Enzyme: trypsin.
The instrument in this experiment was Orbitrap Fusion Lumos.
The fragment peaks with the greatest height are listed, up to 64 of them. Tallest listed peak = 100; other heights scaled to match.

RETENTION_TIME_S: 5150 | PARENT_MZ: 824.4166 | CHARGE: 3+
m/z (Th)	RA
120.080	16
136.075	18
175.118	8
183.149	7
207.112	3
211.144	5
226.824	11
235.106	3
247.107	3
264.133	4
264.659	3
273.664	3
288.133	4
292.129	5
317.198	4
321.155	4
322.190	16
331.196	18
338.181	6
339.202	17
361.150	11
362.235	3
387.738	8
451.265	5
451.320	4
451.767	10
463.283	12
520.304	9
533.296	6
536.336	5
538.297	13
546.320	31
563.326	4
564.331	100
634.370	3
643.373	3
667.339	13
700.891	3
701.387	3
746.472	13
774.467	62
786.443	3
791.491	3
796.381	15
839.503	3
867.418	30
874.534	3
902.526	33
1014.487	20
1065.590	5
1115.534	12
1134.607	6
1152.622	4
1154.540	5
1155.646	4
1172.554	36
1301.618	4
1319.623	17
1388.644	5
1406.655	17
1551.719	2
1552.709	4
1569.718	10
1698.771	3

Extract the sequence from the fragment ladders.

The precursor is at m/z 824.4166, its charge is 3+, and its neutral mass is 2470.228 Da.

y ladder (C-terminus first), start = water + proton (19.018):
y1 175.118: +156.100 = R
y2 338.181: +163.063 = Y
y3 451.265: +113.084 = L/I
y4 538.297: +87.032 = S
y5 667.339: +129.042 = E
y6 796.381: +129.042 = E
y7 867.418: +71.037 = A
y8 1014.487: +147.069 = F
y9 1115.534: +101.047 = T
y10 1172.554: +57.020 = G
y11 1319.623: +147.069 = F
y12 1406.655: +87.032 = S
y13 1569.718: +163.063 = Y
From the final y ion to the full peptide (MH+): 901.52 = unidentified residues

b ions: N-terminus first, starting mass one proton (1.007):
b1 362.235: +361.228 = G with the terminal +304.21
b2 463.283: +101.048 = T
b3 564.331: +101.048 = T
b5 774.467: +210.136 = a gap that fits L/I + P (order open)
b6 902.526: +128.059 = Q
b7 1065.590: +163.064 = Y
b8 1152.622: +87.032 = S

So far the sequence reads [+304.2071]-GTT<210.136>QYSFGTFAEESLYR, with masses in place of the unread parts. Leu and Ile weigh the same, so both are written L.

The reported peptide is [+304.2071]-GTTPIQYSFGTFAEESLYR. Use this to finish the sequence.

Gap 210.136 -> PI (210.137)
Its calculated mass is 2470.234 Da, and the precursor gives 2470.228.

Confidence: 0.99
Fragment annotation:
* 175.118 = y1+
* 338.181 = y2+
* 451.265 = y3+
* 538.297 = y4+
* 667.339 = y5+
* 796.381 = y6+
* 867.418 = y7+
* 1014.487 = y8+
* 1115.534 = y9+
* 1172.554 = y10+
* 1319.623 = y11+
* 1406.655 = y12+
* 1569.718 = y13+
* 362.235 = b1+
* 463.283 = b2+
* 564.331 = b3+
* 774.467 = b5+
* 902.526 = b6+
* 1065.590 = b7+
* 1152.622 = b8+
* 321.155 = y2-NH3+
* 1154.540 = y10-H2O+
* 1301.618 = y11-H2O+
* 1388.644 = y12-H2O+
* 1551.719 = y13-H2O+
* 546.320 = b3-H2O+
* 643.373 = b4-H2O+
* 1134.607 = b8-H2O+
* 536.336 = a3+
* 746.472 = a5+
* 874.534 = a6+
* 183.149 = PI-CO internal
* 207.112 = SF-CO internal
* 211.144 = PI internal
* 235.106 = SF internal
* 264.133 = QY-CO internal
* 292.129 = QY internal
* 339.202 = PIQ internal
* 120.080 = F immonium
* 136.075 = Y immonium